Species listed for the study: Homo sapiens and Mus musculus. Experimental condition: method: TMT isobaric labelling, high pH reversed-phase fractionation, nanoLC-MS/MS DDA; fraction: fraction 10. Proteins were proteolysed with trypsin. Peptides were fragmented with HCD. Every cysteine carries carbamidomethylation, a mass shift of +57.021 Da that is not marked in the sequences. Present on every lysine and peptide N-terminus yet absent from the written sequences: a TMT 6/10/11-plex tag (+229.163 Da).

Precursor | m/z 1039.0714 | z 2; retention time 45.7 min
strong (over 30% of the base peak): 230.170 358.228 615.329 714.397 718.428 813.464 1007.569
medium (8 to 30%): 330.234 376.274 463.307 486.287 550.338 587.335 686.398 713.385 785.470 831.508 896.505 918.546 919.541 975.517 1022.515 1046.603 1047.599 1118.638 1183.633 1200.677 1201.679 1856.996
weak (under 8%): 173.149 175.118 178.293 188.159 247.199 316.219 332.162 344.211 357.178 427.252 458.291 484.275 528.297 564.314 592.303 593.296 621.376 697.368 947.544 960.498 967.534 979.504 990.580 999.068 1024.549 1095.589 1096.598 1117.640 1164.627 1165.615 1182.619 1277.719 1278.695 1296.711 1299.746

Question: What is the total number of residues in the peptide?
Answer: 16 amino acid residues.

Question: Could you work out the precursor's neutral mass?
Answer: The calculation (m/z − 1.00728) × 2 returns 2076.128 Da.

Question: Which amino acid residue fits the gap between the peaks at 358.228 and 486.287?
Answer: The two peaks differ by 128.059; this matches glutamine (Q), residue mass 128.059.

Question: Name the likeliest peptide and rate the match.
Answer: QQEVVM(+15.99)AGASLPASSK
Certainty: confident

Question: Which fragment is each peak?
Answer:
* 230.17 = cleaved tag
* 330.23 = a1
* 357.18 = int QEV
* 358.23 = b1
* 376.27 = y1
* 458.29 = a2
* 463.31 = y2
* 486.29 = b2
* 550.34 = y3
* 587.34 = a3
* 615.33 = b3
* 621.38 = y4
* 686.40 = a4
* 697.37 = b4-NH3
* 714.40 = b4
* 718.43 = y5
* 785.47 = a5
* 813.46 = b5
* 831.51 = y6
* 896.51 = b6-CH4SO
* 918.55 = y7
* 960.50 = b6
* 967.53 = b7-CH4SO
* 1046.60 = y9
* 1047.60 = y9 isotope
* 1117.64 = y10
* 1200.68 = y11-CH4SO
* 1201.68 = y11-CH4SO isotope
* 1299.75 = y12-CH4SO

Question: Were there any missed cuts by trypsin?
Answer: None were missed.